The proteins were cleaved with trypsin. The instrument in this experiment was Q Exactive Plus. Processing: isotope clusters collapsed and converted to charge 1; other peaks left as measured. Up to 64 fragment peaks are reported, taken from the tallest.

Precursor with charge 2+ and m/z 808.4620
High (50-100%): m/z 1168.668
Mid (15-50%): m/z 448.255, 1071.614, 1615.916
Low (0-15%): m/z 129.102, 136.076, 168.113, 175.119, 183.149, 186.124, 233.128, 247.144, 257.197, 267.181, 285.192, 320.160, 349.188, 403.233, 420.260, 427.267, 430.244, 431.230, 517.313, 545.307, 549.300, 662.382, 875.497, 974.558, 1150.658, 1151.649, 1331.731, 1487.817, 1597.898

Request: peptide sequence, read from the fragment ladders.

A neutral mass of 1614.909 Da follows from the precursor at m/z 808.4620 with charge 2+.

The y ions, taken from the C-terminus, build up from water plus a proton (19.018):
y1 175.119: +156.101 = R
y? 549.300: +374.181 = residues left unassigned
y? 662.382: +113.082 = L/I
y? 875.497: +213.115 = a gap that could be G + R, or N + V
y? 974.558: +99.061 = V
y? 1071.614: +97.056 = P
y? 1168.668: +97.054 = P
y? 1331.731: +163.063 = Y
y? 1487.817: +156.086 = a gap that could be R, or G + V
Mass difference, last y ion to MH+: 128.10 = K

b series, read from the N-terminus, starting from a proton (1.007):
b2 186.124: +185.117 = a gap that could be G + K
b3 285.192: +99.068 = V
b4 448.255: +163.063 = Y
b5 545.307: +97.052 = P

The complement of y 1487.817 lies 57.02 from b 186.124: G

Sequence with mass gaps: KGVYPPV[gap 213.115]L[gap 374.181]R. I and L are not distinguished.

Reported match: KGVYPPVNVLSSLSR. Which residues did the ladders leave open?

NV weighs 213.111, for the gap of 213.115.
SSLS weighs 374.180, for the gap of 374.181.
The peptide's calculated mass is 1614.909 Da.

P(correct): 0.99
Fragment ions:
imm Y: 136.076
b2-H2O: 168.113
y1: 175.119
b2: 186.124
a3: 257.197
b3-H2O: 267.181
b3: 285.192
internal GVY: 320.160
a4: 420.260
b4-H2O: 430.244
b4-NH3: 431.230
b4: 448.255
a5: 517.313
b5: 545.307
y5: 549.300
y6: 662.382
y8: 875.497
y9: 974.558
y10: 1071.614
y11-H2O: 1150.658
y11-NH3: 1151.649
y11: 1168.668
y12: 1331.731
y14: 1487.817
p: 1615.916